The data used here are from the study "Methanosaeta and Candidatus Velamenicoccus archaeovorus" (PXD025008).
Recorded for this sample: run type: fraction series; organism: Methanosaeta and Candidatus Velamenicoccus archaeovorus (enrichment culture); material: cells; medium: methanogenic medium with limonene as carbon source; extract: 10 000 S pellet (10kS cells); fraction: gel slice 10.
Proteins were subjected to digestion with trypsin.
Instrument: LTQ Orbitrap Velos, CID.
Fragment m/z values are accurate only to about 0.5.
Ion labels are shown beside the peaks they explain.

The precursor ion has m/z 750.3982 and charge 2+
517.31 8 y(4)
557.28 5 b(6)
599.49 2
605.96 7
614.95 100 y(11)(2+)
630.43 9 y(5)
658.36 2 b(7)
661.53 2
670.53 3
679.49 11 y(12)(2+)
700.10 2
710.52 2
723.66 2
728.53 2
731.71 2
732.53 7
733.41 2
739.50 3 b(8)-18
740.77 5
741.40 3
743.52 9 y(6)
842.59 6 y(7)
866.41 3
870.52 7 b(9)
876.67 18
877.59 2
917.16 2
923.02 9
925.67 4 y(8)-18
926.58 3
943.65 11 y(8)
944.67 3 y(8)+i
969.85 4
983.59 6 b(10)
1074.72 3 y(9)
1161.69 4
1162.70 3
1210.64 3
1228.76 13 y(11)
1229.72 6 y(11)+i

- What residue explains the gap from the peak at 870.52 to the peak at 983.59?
  It works out to 113.07, which fits leucine or isoleucine (L/I) (residue mass 113.08).

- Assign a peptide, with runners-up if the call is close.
  AAEPGMTVIIQVDR
Assignment confidence: secure, 99%
Competing matches: n/a

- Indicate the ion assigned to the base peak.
  m/z 614.95 is y(11)(2+): the last 11 residues (PGMTVIIQVDR), charge 2+.

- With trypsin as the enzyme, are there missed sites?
  Missed sites: 0.

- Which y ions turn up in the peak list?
  y4, y5, y6, y7, y8, y9, y11 and y12.

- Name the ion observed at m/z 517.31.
  For m/z 517.31, the assignment is y(4): the last 4 residues (QVDR), charge 1+.